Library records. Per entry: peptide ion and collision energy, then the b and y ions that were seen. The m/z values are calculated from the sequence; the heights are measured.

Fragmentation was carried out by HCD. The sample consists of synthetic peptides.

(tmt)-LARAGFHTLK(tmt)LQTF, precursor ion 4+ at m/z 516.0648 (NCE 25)
166.086	17	y1
267.134	30	y2
328.198	3	b7(3+)
361.880	11	b8(3+)
395.193	4	y3
399.575	5	b9(3+)
491.793	17	b7(2+)
518.661	54	b10(3+)
540.337	2	y7(2+)
542.317	7	b8(2+)
556.356	55	b11(3+)
599.042	100	b12(3+)
632.724	22	b13(3+)
865.534	7	y5

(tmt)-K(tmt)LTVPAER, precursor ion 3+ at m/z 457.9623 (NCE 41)
175.119	100	y1
236.629	3	y4(2+)
294.218	15	b1(2+)
304.162	3	y2
350.760	18	b2(2+)
375.199	5	y3
401.284	72	b3(2+)
450.818	48	b4(2+)
472.251	39	y4
499.344	5	b5(2+)
534.863	9	b6(2+)
571.320	9	y5
587.428	3	b1
672.367	13	y6
700.512	3	b2
785.452	16	y7
801.560	5	b3
900.628	4	b4

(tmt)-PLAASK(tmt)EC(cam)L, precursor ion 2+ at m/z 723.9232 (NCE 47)
292.133	6	y2
327.223	11	b1
440.307	100	b2
511.344	86	b3
513.839	3	b6(2+)
578.361	3	b7(2+)
582.381	37	b4
669.413	18	b5
778.433	11	y4
865.465	14	y5
936.502	11	y6
1007.539	10	y7
1120.623	3	y8

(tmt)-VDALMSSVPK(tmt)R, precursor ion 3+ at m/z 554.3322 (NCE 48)
175.119	60	y1
315.218	13	y3(2+)
329.239	23	b1
364.753	5	y4(2+)
408.269	3	y5(2+)
444.266	100	b2
451.785	2	y6(2+)
515.303	91	b3
517.305	7	y7(2+)
573.847	3	y8(2+)
609.366	10	y9(2+)
628.387	82	b4
666.879	4	y10(2+)
728.498	4	y4
759.427	20	b5
815.530	5	y5
846.459	12	b6
902.562	13	y6
933.491	6	b7
1033.603	11	y7
1146.687	3	y8
1332.751	3	y10